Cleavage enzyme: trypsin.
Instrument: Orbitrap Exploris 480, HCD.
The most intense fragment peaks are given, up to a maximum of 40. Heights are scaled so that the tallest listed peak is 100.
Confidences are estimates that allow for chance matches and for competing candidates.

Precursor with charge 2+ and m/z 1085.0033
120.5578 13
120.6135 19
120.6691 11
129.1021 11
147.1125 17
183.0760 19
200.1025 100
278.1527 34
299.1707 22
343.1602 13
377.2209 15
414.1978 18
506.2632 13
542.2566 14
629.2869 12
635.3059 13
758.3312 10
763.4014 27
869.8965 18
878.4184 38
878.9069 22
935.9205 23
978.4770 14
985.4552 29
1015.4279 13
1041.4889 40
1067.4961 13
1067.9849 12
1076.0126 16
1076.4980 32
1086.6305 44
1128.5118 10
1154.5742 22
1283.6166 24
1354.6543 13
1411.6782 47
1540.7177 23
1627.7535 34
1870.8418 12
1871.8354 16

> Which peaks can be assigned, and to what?
147.1125 y1 +K | 278.1527 y2 +M | 377.2209 y3 +V | 506.2632 y4 +E | 635.3059 y5 +E | 763.4014 y6 +K | 1041.4889 y8 +YD | 1154.5742 y9 +I | 1283.6166 y10 +E | 1354.6543 y11 +A | 1411.6782 y12 +G | 1540.7177 y13 +E | 1627.7535 y14 +S | 1870.8418 y16 +DQ | 935.9205 y16++ | 985.4552 y17++ +V | 200.1025 b2 +AQ | 299.1707 b3 +V | 414.1978 b4 +D | 542.2566 b5 +Q | 629.2869 b6 +S | 758.3312 b7 +E | 1015.4279 b10 +GAE | 1128.5118 b11 +I | 129.1021 y1-H2O | 869.8965 y15-NH3++ | 183.0760 b2-NH3 | 1076.4980 precursor-NH3++ | 343.1602 int(QVD) | 1871.8354 y16 isotope

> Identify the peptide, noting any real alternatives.
AQVDQSEGAEIYDKEEVMK
Posterior probability: 0.99

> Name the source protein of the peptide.
Uncharacterized protein (DWZ95_11715, A0A3E4KTU7, Bacteroides intestinalis), residues 496 to 514 (shared; other genes: 1).